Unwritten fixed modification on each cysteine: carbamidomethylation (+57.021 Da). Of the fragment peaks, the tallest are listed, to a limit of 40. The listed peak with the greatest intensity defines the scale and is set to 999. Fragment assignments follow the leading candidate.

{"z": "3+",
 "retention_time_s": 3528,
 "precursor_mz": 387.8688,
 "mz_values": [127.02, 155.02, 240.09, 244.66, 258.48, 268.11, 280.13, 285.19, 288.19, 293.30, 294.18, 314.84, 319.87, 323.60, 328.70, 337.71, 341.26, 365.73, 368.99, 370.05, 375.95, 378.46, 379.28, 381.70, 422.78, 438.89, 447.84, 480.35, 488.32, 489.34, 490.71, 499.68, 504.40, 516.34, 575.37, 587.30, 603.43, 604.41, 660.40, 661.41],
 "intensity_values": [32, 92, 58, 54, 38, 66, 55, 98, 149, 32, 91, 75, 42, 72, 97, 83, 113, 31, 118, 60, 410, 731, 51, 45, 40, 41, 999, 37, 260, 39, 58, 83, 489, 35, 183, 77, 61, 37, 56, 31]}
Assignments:
  155.02 y1
  341.26 y2
  488.32 y3
  244.66 y3^2+
  575.37 y4
  288.19 y4^2+
  499.68 y8^2+
  516.34 b4
  587.30 b5
  294.18 b5^2+
  337.71 b6^2+
  504.40 b8^2+
  285.19 b5-H2O^2+
  328.70 b6-H2O^2+
  489.34 y3 M+1
Plausible peptides:
  YK(+8.01)TDASFWK(+8.01)	99%
Molecular formula: C43[13C]12H76N8[15N]4O15
Monoisotopic mass: 1160.5837 Da
Mass error: +0.7 ppm
Backbone bonds with an ion: 6 of 8

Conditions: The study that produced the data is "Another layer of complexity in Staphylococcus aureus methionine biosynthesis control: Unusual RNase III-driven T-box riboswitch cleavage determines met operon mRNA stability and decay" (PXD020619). The origin of the sample is Staphylococcus aureus subsp. aureus str. Newman. Digestion protease: trypsin. Acquired with CID fragmentation. MS2 resolution: low (0.5 m/z tolerance).